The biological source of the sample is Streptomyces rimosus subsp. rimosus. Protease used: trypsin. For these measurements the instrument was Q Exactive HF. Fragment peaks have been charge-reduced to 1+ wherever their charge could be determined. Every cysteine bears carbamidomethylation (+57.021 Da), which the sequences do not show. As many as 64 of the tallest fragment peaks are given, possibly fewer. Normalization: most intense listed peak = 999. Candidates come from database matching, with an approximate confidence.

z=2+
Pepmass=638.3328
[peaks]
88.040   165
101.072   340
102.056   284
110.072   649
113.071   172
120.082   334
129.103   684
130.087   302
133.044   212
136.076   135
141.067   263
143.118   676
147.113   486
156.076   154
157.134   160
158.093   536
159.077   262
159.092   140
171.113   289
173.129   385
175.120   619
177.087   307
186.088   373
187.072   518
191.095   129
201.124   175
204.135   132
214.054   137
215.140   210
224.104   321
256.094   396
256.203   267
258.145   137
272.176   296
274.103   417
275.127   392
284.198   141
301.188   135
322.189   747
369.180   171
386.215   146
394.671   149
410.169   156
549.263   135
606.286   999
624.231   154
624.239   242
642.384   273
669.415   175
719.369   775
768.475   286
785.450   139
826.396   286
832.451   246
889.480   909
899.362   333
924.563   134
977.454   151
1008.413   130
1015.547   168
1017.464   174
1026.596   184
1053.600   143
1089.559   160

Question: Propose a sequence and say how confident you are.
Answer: {"GESIGLIGSNGSGK": "confident"}

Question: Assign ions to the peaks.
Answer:
  102.056 imm. E
  129.103 y1-H2O
  130.087 y1-NH3
  147.113 y1
  159.077 a2
  187.072 b2
  204.135 y2
  256.094 b3-H2O
  258.145 int(SIG)
  274.103 b3
  284.198 int(IGL)
  369.180 b4-H2O
  549.263 y6
  606.286 y7
  719.369 y8
  832.451 y9
  889.480 y10

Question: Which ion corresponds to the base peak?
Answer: m/z: 606.286 | Ion: y7 | Description: the last 7 residues (GSNGSGK), charge 1+